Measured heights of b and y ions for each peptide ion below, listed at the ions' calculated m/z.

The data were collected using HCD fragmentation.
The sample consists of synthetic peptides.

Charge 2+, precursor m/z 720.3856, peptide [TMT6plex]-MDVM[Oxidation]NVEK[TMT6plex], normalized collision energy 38
(361.2107,250) "b1"
(376.2757,480) "y1"
(476.2376,999) "b2"
(505.3183,280) "y2"
(575.3060,250) "b3"
(604.3867,110) "y3"
(718.4297,160) "y4"
(722.3414,30) "b4"
(836.3844,30) "b5"
(935.4528,20) "b6"
(964.5335,10) "y6"
(1064.4954,20) "b7"

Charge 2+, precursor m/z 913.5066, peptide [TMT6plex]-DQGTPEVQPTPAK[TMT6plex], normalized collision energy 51
(345.1971,999) "b1"
(376.2757,410) "y1"
(447.3128,120) "y2"
(473.2557,430) "b2"
(530.2772,430) "b3"
(544.3656,320) "y3"
(631.3249,270) "b4"
(645.4133,40) "y4"
(728.3776,20) "b5"
(742.4661,30) "y5"
(857.4202,130) "b6"
(956.4886,10) "b7"

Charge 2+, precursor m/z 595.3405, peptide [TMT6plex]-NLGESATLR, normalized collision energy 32
(175.1190,999) "y1"
(288.2030,100) "y2"
(344.2131,519) "b1"
(389.2507,50) "y3"
(457.2972,330) "b2"
(460.2878,60) "y4"
(514.3187,130) "b3"
(547.3198,490) "y5"
(643.3613,529) "b4"
(676.3624,70) "y6"
(730.3933,230) "b5"
(733.3839,569) "y7"
(801.4304,370) "b6"
(846.4680,430) "y8"
(902.4781,809) "b7"
(1015.5621,360) "b8"

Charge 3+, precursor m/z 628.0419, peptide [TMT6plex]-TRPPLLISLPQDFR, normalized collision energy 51
(175.1190,470) "y1"
(244.1631,20) "b2(2+)"
(292.6895,20) "b3(2+)"
(322.1874,999) "y2"
(331.2179,80) "b1"
(341.2159,50) "b4(2+)"
(397.7579,110) "b5(2+)"
(437.2143,30) "y3"
(454.3000,180) "b6(2+)"
(487.3190,100) "b2"
(510.8420,70) "b7(2+)"
(554.3580,100) "b8(2+)"
(565.2729,30) "y4"
(610.9000,10) "b9(2+)"
(662.3256,120) "y5"
(681.4245,10) "b4"
(775.4097,20) "y6"
(794.5086,60) "b5"
(907.5927,80) "b6"
(975.5258,30) "y8"
(1020.6767,10) "b7"
(1088.6099,20) "y9"
(1107.7087,20) "b8"

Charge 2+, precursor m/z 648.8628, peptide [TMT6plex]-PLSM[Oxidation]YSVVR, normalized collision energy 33
(175.1190,999) "y1"
(274.1874,40) "y2"
(327.2230,20) "b1"
(373.2558,40) "y3"
(440.3070,250) "b2"
(460.2878,50) "y4"
(527.3391,150) "b3"
(623.3511,120) "y5"
(674.3745,150) "b4"
(770.3865,30) "y6"
(837.4378,50) "b5"
(857.4186,90) "y7"
(924.4698,100) "b6"
(970.5026,30) "y8"
(1023.5382,130) "b7"
(1122.6067,100) "b8"

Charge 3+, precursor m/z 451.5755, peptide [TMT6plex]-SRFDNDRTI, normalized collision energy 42
(132.1019,170) "y1"
(233.1496,130) "y2"
(237.1553,410) "b2(2+)"
(310.6895,50) "b3(2+)"
(317.2022,230) "b1"
(368.2030,999) "b4(2+)"
(389.2507,370) "y3"
(425.2245,220) "b5(2+)"
(482.7379,849) "b6(2+)"
(504.2776,140) "y4"
(618.3206,340) "y5"
(733.3475,140) "y6"
(735.3987,30) "b4"
(849.4417,20) "b5"
(880.4159,100) "y7"
(964.4686,30) "b6"

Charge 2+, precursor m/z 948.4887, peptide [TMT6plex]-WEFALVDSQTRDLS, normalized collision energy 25
(416.2495,200) "b1"
(490.2620,30) "y4"
(545.2921,230) "b2"
(591.3097,30) "y5"
(692.3605,80) "b3"
(763.3976,120) "b4"
(781.9119,160) "b11(2+)"
(806.4003,999) "y7"
(839.4254,639) "b12(2+)"
(876.4817,170) "b5"
(895.9673,509) "b13(2+)"
(921.4272,120) "y8"
(975.5501,160) "b6"
(1020.4956,90) "y9"
(1090.5770,649) "b7"
(1133.5797,50) "y10"
(1204.6168,80) "y11"
(1351.6852,90) "y12"
(1480.7278,30) "y13"